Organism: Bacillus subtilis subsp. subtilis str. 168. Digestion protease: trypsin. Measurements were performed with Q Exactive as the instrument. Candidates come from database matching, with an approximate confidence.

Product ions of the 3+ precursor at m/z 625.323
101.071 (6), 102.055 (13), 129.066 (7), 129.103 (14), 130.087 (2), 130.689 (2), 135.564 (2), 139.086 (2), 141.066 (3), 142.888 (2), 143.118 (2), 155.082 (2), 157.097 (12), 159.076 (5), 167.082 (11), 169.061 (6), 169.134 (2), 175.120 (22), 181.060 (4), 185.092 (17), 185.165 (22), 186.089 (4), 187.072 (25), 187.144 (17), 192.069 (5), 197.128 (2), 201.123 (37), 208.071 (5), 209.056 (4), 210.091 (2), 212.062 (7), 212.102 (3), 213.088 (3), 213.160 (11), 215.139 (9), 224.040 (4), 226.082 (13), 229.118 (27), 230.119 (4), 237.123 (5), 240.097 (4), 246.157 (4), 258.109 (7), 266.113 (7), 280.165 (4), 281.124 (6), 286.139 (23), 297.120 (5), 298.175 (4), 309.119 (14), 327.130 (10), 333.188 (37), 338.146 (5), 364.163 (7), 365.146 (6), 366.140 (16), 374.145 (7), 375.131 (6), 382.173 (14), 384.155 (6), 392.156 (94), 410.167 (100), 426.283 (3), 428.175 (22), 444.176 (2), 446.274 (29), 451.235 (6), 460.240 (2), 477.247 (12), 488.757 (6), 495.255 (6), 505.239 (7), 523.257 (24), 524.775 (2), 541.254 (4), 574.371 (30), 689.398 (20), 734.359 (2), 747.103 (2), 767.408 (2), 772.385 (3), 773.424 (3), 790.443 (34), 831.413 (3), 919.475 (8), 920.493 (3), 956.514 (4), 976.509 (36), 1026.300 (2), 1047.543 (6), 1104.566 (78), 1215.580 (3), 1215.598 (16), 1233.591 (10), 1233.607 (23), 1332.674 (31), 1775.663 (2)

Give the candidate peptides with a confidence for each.
ETTPIVEGAGETDKISAR (99%)

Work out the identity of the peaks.
102.055 is a1; 175.120 is y1; 186.089 is internal GAG; 213.088 is b2-H2O; 240.097 is internal EGA-H2O; 246.157 is y2; 258.109 is internal EGA; 286.139 is internal VEG; 333.188 is y3; 446.274 is y4; 451.235 is y8-H2O(2+); 488.757 is y9(2+); 574.371 is y5; 689.398 is y6; 773.424 is y7-NH3; 790.443 is y7; 919.475 is y8; 976.509 is y9; 1047.543 is y10; 1104.566 is y11; 1215.598 is y12-H2O; 1233.607 is y12; 1332.674 is y13

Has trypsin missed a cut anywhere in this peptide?
1, after K14.